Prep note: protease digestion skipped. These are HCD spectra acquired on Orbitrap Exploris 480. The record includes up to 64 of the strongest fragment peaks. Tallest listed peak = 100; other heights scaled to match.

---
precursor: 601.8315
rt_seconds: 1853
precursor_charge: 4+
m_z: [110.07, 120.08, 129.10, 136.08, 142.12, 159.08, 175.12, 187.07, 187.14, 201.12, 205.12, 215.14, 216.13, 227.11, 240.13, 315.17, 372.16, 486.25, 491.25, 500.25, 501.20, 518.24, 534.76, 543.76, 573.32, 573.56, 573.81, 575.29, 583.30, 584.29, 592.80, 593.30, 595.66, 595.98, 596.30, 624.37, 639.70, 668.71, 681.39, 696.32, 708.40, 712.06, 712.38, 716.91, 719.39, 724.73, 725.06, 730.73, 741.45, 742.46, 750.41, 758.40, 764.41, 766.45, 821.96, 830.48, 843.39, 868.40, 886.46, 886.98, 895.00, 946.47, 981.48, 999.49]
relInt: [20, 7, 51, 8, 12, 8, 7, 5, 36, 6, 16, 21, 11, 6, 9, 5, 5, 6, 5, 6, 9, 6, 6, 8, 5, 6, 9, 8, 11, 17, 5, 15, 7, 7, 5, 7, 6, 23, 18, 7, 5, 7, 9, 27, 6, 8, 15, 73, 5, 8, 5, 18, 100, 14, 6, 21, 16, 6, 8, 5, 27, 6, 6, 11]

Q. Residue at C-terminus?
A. Arginine (R)

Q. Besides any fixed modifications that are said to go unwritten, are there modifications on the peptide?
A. No, there is none to report.

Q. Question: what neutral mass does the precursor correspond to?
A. 2403.297 Da, the result of (m/z minus 1.00728) times 4.

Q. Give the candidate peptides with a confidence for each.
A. ITGESKEQVANSAFVERVRKR (confident)

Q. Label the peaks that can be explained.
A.
  764.41 y20+++
  730.73 y19+++
  187.14 a2+
  895.00 y15++
  716.91 y12++
  668.71 y17+++
  830.48 y14++
  215.14 b2+
  681.39 y11++
  766.45 y13++
  216.13 internal-SK
  573.81 y20++++ isotope
  159.08 internal-TG
  624.37 y10++
  120.08 immonium F
  175.12 y1+
  639.70 y16+++
  821.96 y14-NH3++
  573.56 y20++++
  708.40 y12-NH3++
  187.07 internal-GE